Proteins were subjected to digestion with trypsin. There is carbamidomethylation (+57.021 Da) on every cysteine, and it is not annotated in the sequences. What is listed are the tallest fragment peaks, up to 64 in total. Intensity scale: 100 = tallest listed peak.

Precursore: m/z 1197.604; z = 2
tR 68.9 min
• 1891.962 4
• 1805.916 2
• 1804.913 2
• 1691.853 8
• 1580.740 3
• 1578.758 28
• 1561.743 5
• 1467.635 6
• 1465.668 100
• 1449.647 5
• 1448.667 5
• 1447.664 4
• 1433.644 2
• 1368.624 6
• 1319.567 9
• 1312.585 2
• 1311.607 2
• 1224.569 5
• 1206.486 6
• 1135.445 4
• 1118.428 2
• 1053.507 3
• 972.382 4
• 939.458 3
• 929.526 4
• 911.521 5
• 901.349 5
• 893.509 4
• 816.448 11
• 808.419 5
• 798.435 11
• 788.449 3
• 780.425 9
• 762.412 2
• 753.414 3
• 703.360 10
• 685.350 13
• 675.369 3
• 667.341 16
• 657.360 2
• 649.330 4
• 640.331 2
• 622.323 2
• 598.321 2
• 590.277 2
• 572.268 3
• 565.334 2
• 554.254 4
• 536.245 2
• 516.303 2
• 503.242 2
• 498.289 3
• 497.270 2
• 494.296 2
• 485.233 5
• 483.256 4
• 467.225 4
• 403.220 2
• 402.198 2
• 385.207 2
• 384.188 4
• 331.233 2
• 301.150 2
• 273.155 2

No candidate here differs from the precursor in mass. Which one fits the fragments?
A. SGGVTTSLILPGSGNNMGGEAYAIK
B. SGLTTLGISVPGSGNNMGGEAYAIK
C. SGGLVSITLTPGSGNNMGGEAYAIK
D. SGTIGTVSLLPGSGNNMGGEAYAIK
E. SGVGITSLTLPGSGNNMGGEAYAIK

A (SGGVTTSLILPGSGNNMGGEAYAIK). The b and y ion matches total 21 for A, 11 for B, 11 for C, 15 for D and 14 for E.

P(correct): 99%
Fragment ions: 273.155 is a4; 301.150 is b4; 331.233 is y3; 384.188 is b5-H2O; 402.198 is b5; 403.220 is internal TTSL; 485.233 is b6-H2O; 494.296 is y4; 503.242 is b6; 565.334 is y5; 572.268 is b7-H2O; 590.277 is b7; 675.369 is a8; 685.350 is b8-H2O; 703.360 is b8; 788.449 is a9; 798.435 is b9-H2O; 808.419 is y8; 816.448 is b9; 911.521 is b10-H2O; 929.526 is b10; 939.458 is y9; 1053.507 is y10; 1224.569 is y12; 1311.607 is y13; 1368.624 is y14; 1447.664 is y15-H2O; 1448.667 is y15-NH3; 1465.668 is y15; 1561.743 is y16-NH3; 1578.758 is y16; 1691.853 is y17; 1804.913 is y18; 1805.916 is y18 iso1; 1891.962 is y19